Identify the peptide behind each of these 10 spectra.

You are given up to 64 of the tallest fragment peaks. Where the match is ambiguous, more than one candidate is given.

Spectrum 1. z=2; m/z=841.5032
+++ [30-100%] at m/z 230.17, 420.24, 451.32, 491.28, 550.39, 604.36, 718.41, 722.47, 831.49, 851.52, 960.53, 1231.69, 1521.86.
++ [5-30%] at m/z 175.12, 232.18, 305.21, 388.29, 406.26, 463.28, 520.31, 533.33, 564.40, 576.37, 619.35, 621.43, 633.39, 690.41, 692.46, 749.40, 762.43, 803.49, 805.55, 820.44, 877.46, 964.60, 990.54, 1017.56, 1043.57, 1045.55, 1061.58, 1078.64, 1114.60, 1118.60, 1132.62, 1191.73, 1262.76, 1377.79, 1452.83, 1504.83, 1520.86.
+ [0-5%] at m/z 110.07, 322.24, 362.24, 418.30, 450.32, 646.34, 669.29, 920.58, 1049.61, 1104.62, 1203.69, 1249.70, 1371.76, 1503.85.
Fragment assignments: 451.32 = y1 | 550.39 = y2 | 621.43 = y3 | 722.47 = y4 | 851.52 = y5 | 964.60 = y6 | 1078.64 = y7 | 1191.73 = y8 | 1262.76 = y9 | 420.24 = b1 | 491.28 = b2 | 604.36 = b3 | 718.41 = b4 | 831.49 = b5 | 960.53 = b6 | 1061.58 = b7 | 1132.62 = b8 | 1231.69 = b9 | 1043.57 = b7-H2O | 1114.60 = b8-H2O | 463.28 = a2 | 576.37 = a3 | 690.41 = a4 | 803.49 = a5 | 1104.62 = a8 | 1203.69 = a9 | 305.21 = intact tag
Best hit: (+304.21)-DALNIETAVK(+304.21) 0.99
Bonds covered: 9 of 9; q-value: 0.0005; Organism: Mus musculus; Order not fixed by the main ion series: none

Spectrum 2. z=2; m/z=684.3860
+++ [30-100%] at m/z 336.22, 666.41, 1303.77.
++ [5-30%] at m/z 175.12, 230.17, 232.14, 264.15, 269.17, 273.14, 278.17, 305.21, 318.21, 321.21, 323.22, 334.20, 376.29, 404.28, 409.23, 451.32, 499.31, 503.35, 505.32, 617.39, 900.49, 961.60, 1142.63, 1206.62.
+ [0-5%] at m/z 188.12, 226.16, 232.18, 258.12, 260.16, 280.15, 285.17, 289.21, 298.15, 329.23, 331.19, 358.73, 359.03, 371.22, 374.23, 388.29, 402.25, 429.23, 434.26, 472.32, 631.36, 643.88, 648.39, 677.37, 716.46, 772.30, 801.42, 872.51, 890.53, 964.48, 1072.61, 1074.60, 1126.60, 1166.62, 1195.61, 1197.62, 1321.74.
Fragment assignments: 175.12 = y1 | 232.14 = y2 | 964.48 = y9 | 404.28 = b1 | 503.35 = b2 | 617.39 = b3 | 716.46 = b4 | 890.53 = b6 | 801.42 = y8-CH4SO | 900.49 = y9-CH4SO | 872.51 = b6-H2O | 376.29 = a1 | 305.21 = intact tag
Best hit: (+304.21)-VVNVSSVM(+15.99)GR 0.90
Bonds covered: 7 of 9; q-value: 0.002; Order not fixed by the main ion series: V7-M8

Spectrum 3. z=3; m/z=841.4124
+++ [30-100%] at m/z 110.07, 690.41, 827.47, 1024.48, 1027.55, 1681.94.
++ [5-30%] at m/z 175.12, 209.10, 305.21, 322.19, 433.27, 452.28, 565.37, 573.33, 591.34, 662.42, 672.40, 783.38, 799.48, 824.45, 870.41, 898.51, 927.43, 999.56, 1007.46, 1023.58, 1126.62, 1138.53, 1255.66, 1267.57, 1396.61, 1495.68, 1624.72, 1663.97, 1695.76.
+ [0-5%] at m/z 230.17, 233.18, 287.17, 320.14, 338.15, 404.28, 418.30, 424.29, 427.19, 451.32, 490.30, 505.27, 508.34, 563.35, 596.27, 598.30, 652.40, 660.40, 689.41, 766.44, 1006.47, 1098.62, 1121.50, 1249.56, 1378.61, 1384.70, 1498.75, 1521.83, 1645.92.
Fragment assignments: 175.12 = y1 | 322.19 = y2 | 598.30 = y4 | 783.38 = y6 | 870.41 = y7 | 927.43 = y8 | 1024.48 = y9 | 1138.53 = y10 | 1267.57 = y11 | 1396.61 = y12 | 1495.68 = y13 | 1624.72 = y14 | 1695.76 = y15 | 433.27 = b1 | 490.30 = b2 | 591.34 = b3 | 690.41 = b4 | 827.47 = b5 | 898.51 = b6 | 1027.55 = b7 | 1126.62 = b8 | 1255.66 = b9 | 1384.70 = b10 | 1498.75 = b11 | 427.19 = y7-NH3^2 | 1006.47 = y9-H2O | 1007.46 = y9-NH3 | 1121.50 = y10-NH3 | 1249.56 = y11-H2O | 1378.61 = y12-H2O | 573.33 = b3-H2O | 672.40 = b4-H2O | 505.27 = b7-H2O^2 | 563.35 = a3 | 662.42 = a4 | 799.48 = a5 | 999.56 = a7 | 1098.62 = a8 | 209.10 = internal HA | 320.14 = internal HAE-H2O | 338.15 = internal HAE | 110.07 = immonium H | 305.21 = intact tag
Best hit: (+304.21)-QGTVHAEVEENPGSGQFEFR 0.99
Bonds covered: 17 of 19; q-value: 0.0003; Organism: Mus musculus; Order not fixed by the main ion series: G15-Q16, F17-E18

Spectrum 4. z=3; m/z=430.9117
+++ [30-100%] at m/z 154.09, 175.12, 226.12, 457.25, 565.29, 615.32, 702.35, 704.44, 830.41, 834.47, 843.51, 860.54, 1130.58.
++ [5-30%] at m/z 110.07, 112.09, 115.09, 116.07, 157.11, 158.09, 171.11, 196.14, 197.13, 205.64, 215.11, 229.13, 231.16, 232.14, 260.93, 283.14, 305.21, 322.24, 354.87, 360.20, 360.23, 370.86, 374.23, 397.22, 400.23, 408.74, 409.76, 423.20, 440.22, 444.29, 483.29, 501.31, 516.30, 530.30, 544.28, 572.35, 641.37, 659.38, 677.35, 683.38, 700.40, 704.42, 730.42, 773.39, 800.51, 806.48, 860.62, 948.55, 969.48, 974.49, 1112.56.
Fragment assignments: 175.12 = y1 | 232.14 = y2 | 360.20 = y3 | 457.25 = y4 | 229.13 = y4^2 | 544.28 = y5 | 615.32 = y6 | 702.35 = y7 | 773.39 = y8 | 830.41 = y9 | 231.16 = b1^2 | 374.23 = b5^2 | 834.47 = b6 | 530.30 = b8^2 | 157.11 = y1-H2O | 158.09 = y1-NH3 | 215.11 = y2-NH3 | 440.22 = y4-NH3 | 501.31 = b2-NH3 | 572.35 = b3-NH3 | 659.38 = b4-NH3 | 730.42 = b5-NH3 | 408.74 = b6-H2O^2 | 806.48 = a6 | 226.12 = internal PQ | 283.14 = internal PQG | 112.09 = immonium R-NH3 | 305.21 = intact tag
Best hit: (+304.21)-RGASASPQGR 0.99
Bonds covered: 9 of 9; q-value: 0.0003; Organism: Mus musculus; Order not fixed by the main ion series: none

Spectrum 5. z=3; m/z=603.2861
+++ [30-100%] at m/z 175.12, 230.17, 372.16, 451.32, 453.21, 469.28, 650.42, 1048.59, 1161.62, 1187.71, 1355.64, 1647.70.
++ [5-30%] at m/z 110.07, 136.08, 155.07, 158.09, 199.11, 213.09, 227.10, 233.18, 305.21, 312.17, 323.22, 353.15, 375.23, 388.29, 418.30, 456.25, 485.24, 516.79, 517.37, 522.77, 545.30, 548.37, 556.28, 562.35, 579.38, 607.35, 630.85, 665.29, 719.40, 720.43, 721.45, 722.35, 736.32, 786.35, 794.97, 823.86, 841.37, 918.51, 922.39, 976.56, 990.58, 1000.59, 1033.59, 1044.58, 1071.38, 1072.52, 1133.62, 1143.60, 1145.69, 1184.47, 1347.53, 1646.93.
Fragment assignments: 175.12 = y1 | 453.21 = y3 | 665.29 = y5 | 736.32 = y6 | 922.39 = y8 | 1071.38 = y9 | 1184.47 = y10 | 1347.53 = y11 | 1072.52 = b6 | 1355.64 = b9 | 158.09 = y1-NH3 | 607.35 = b2-NH3 | 720.43 = b3-NH3 | 136.08 = immonium Y | 305.21 = intact tag
Best hit: [+304.2071]-RYIC[+45.9877]GEAPDYDR 0.90
Organism: Mus musculus

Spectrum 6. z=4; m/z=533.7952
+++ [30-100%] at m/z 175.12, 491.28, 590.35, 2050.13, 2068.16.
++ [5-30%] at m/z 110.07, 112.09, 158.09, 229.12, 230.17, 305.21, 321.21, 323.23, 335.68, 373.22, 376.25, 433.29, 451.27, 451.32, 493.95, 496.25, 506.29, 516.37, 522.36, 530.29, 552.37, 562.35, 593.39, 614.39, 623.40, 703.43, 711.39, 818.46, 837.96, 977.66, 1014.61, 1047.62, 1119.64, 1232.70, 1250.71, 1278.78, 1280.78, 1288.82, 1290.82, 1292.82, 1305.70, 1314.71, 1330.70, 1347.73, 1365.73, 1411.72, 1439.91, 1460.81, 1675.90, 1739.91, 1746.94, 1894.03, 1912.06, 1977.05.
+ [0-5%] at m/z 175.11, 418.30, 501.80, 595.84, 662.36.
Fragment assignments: 175.12 = y1 | 1314.71 = y11 | 376.25 = b1 | 491.28 = b2 | 590.35 = b3 | 703.43 = b4 | 818.46 = b5 | 158.09 = y1-NH3 | 1250.71 = y11-CH4SO | 1365.73 = y12-CH4SO | 1411.72 = y12-H2O | 562.35 = a3 | 711.39 = precursor^3 | 112.09 = immonium R-NH3 | 305.21 = intact tag
Best hit: (+304.21)-ADVLDNALM(+15.99)RPGRLDR 0.90
Bonds covered: 6 of 15; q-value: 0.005; Organism: Mus musculus; Order not fixed by the main ion series: N6-D15

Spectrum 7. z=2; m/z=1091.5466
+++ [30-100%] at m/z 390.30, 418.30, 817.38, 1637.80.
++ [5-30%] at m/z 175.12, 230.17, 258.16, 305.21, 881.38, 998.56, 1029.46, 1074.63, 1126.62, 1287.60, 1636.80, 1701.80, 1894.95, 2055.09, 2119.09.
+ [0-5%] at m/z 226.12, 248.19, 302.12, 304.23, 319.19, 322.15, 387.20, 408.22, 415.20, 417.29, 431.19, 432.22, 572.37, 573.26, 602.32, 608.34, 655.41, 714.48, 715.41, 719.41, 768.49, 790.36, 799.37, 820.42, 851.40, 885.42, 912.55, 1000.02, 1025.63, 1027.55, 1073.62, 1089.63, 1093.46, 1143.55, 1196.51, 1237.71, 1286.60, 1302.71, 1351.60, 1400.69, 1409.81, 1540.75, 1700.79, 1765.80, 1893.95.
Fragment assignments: 175.12 = y1 | 322.15 = y2 | 881.38 = y7 | 1093.46 = y9 | 418.30 = b1 | 572.37 = b3 | 719.41 = b4 | 1089.63 = b8 | 258.16 = y2-CH4SO | 387.20 = y3-CH4SO | 573.26 = y5-CH4SO | 817.38 = y7-CH4SO | 1029.46 = y9-CH4SO | 1286.60 = y12-CH4SO | 1700.79 = y16-CH4SO | 655.41 = b4-CH4SO | 768.49 = b5-CH4SO | 912.55 = b7-CH4SO | 1025.63 = b8-CH4SO | 1237.71 = b10-CH4SO | 390.30 = a1 | 302.12 = internal PGM(+15.99) | 431.19 = internal PFGE | 305.21 = intact tag
Best hit: (+304.21)-LPGM(+15.99)IGSLPDPFGEEM(+15.99)R 0.90
Bonds covered: 7 of 16; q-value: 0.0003; Organism: Mus musculus; Order not fixed by the main ion series: P2-G3, I5-L8, P9-D10, P11-E15

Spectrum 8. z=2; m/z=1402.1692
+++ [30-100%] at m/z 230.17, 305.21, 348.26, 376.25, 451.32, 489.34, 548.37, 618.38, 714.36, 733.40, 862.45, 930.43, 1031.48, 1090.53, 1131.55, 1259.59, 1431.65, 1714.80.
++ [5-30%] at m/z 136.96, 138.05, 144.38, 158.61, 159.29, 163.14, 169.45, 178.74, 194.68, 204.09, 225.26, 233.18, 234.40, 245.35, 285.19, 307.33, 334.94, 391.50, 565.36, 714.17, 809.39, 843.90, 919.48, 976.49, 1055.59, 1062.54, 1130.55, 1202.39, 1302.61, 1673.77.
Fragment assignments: 451.32 = y1 | 565.36 = y2 | 714.36 = y3 | 930.43 = y5 | 1031.48 = y6 | 1130.55 = y7 | 1259.59 = y8 | 376.25 = b1 | 489.34 = b2 | 618.38 = b3 | 733.40 = b4 | 862.45 = b5 | 919.48 = b6 | 976.49 = b7 | 1090.53 = b8 | 1302.61 = b10 | 1431.65 = b11 | 1673.77 = b13 | 348.26 = a1 | 1062.54 = a8 | 305.21 = intact tag
Best hit: [+304.2071]-AIEDEGGNPDEIEVTSEC[+45.9877]NK[+304.2071] 0.90
Organism: Mus musculus

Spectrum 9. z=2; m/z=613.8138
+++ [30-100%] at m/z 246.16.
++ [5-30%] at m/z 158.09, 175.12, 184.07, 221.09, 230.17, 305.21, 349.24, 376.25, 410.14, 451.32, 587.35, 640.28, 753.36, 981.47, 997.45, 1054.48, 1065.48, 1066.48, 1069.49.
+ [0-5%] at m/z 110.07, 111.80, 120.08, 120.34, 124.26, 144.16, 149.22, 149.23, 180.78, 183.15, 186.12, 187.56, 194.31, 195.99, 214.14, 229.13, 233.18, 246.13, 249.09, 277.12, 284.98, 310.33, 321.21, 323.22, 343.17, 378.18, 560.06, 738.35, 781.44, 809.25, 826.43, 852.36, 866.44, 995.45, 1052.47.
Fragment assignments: 175.12 = y1 | 246.16 = y2 | 587.35 = y5 | 376.25 = b1 | 640.28 = b3 | 753.36 = b4 | 866.44 = b5 | 981.47 = b6 | 158.09 = y1-NH3 | 229.13 = y2-NH3 | 343.17 = y3-H2O | 305.21 = intact tag
Best hit: [+304.2071]-AC[+45.9877]DLLDAR 0.90
Organism: Mus musculus

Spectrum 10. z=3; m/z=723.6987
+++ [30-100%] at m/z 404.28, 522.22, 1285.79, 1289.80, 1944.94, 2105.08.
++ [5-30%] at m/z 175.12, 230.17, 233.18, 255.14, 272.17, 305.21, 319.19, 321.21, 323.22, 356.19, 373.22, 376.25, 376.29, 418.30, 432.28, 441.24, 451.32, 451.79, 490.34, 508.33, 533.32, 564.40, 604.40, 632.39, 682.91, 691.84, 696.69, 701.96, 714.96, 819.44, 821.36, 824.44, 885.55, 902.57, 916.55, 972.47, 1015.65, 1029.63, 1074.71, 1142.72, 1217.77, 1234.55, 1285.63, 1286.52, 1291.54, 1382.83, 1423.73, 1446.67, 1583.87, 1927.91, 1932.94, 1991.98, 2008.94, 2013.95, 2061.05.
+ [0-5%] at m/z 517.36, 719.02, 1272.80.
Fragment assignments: 175.12 = y1 | 272.17 = y2 | 373.22 = y3 | 522.22 = y4 | 821.36 = y7 | 1234.55 = y11 | 404.28 = b1 | 533.32 = b2 | 632.39 = b3 | 824.44 = b12^2 | 255.14 = y2-NH3 | 356.19 = y3-NH3 | 1583.87 = b12-CH4SO | 376.29 = a1 | 604.40 = a3 | 305.21 = intact tag
Best hit: [+304.2071]-VEVM[+15.9949]RGEQVALDC[+45.9877]TPR 0.90
Organism: Mus musculus

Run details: The sample was prepared from Mus musculus. Protease used: trypsin. Measured on Orbitrap Fusion Lumos.